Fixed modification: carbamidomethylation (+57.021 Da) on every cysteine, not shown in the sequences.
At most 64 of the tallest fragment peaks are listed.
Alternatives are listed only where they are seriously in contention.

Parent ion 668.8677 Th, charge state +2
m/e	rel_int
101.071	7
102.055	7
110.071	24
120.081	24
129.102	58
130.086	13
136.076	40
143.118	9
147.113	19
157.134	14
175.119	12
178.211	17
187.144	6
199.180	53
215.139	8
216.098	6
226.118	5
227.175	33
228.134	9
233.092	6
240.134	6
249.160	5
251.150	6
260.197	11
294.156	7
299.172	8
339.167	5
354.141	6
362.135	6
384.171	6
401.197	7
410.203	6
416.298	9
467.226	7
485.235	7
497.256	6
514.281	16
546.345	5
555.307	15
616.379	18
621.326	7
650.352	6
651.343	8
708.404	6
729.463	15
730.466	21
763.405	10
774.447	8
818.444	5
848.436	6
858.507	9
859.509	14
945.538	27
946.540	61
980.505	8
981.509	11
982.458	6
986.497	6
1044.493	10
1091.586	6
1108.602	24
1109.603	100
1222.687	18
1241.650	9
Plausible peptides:
1) NIINVN(deam)LS(ph)KIK 0.60
2) NIIN(deam)VNLS(ph)KIK 0.30
3) N(deam)IINVNLS(ph)KIK 0.05
Localization is not certain.
Peak labels, assuming the first:
1109.603: y9
129.102: y1-H2O
147.113: y1
1222.687: y10
130.086: y1-NH3
260.197: y2
228.134: b2
651.343: b6-H2O
1091.586: y9-H2O

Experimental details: In terms of species, the sample is from Borreliella burgdorferi. Sample details: run type: fraction series; strain: B31-5A4; extract: total proteome, high pH reversed-phase fractionation; fraction: fraction 5.